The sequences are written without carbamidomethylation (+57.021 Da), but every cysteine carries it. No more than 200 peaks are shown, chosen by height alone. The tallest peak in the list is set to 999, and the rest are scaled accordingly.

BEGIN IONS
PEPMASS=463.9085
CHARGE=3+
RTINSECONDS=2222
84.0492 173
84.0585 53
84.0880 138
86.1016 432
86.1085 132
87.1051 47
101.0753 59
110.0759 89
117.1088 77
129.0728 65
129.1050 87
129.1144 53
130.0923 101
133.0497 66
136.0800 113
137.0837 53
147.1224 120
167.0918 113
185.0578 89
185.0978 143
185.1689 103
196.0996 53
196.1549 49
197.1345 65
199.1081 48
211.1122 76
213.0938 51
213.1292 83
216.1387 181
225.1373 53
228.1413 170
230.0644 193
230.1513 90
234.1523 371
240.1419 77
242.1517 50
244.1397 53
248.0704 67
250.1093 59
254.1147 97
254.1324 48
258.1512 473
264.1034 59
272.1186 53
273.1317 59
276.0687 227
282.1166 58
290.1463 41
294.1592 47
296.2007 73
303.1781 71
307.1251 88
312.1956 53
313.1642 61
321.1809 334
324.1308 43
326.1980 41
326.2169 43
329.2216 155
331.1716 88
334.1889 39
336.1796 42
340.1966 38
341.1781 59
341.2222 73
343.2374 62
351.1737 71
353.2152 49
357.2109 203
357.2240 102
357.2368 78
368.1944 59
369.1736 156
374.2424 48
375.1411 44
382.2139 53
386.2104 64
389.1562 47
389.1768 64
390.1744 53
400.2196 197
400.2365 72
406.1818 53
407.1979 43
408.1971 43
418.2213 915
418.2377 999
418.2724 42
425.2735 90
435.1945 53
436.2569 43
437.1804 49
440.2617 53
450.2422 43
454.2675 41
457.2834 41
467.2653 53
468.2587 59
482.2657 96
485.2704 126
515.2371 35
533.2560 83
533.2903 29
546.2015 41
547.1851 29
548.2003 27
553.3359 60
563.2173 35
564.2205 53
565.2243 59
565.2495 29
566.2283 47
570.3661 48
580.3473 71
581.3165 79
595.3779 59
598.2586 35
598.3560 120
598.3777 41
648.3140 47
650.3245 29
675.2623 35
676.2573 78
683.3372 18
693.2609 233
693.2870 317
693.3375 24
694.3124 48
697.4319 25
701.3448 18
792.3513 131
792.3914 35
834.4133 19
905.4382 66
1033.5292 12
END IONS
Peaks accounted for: y1-H2O = 129.11, y2-H2O = 216.14, a3 = 230.15, y2 = 234.15, b3-H2O = 240.14, b3 = 258.15, y3 = 321.18, a4 = 329.22, int. LVQ = 341.22, b4 = 357.21, y4-H2O = 400.22, y4 = 418.24, a5 = 457.28, b5-H2O = 467.27, b5-NH3 = 468.26, b5 = 485.27, y5-H2O = 515.24, y5 = 533.26, a6 = 570.37, b6-H2O = 580.35, b6-NH3 = 581.32, b6 = 598.36, y6-H2O = 675.26, y6-NH3 = 676.26, y6 = 693.29, b7 = 697.43, y7 = 792.35, y8 = 905.44, y9 = 1033.53
Peptide candidates:
1) SGLVQLVCDPSSK - 0.99
PTMs: only the fixed ones
Molecular formula: C58H100N16O21S
Mass error: +4.8 ppm
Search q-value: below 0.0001
Source protein: Aspartate--tRNA(Asp/Asn) ligase (aspS, P56459)
Species: Helicobacter pylori
Observed mass: 1388.704 Da
Residues whose order the peaks leave open: S1-L3, S12-K13

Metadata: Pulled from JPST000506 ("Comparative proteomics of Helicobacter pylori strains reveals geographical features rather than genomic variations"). Digestion enzyme: trypsin.